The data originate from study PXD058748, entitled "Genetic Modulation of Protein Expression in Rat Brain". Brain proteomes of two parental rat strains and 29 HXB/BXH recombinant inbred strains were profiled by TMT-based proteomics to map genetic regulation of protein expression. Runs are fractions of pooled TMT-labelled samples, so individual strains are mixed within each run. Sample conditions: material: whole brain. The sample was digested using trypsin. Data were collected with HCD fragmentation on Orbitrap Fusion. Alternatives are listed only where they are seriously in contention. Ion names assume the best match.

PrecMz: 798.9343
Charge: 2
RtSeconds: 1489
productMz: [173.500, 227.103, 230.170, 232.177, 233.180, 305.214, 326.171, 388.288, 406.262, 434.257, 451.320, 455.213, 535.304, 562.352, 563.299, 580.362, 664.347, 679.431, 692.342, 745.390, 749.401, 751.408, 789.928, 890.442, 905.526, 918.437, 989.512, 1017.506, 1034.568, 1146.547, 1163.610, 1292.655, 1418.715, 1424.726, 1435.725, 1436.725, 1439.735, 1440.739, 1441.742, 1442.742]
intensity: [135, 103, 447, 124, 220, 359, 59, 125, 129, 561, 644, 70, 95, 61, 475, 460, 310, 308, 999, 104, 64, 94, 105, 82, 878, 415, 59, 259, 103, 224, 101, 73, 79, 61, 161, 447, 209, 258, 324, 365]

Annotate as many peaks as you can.
451.320 y1 +K[TMTpro], 580.362 y2 +E, 679.431 y3 +V, 905.526 y5 +PE, 1034.568 y6 +E, 1163.610 y7 +E, 434.257 b1 +[TMTpro]-E, 563.299 b2 +E, 692.342 b3 +E, 918.437 b5 +PE, 1017.506 b6 +V, 1146.547 b7 +E, 562.352 y2-H2O, 406.262 a1, 535.304 a2, 664.347 a3, 890.442 a5, 989.512 a6, 789.928 precursor-H2O 2+, 227.103 EP internal, 326.171 PEV internal, 455.213 EPEV internal, 305.214 whole tag

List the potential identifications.
[TMTpro]-EEEPEVEK[TMTpro]
Certainty: 0.99
Other contenders: none in contention

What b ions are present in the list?
b1, b2, b3, b5, b6 and b7.

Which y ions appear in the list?
y1, y2, y3, y5, y6 and y7.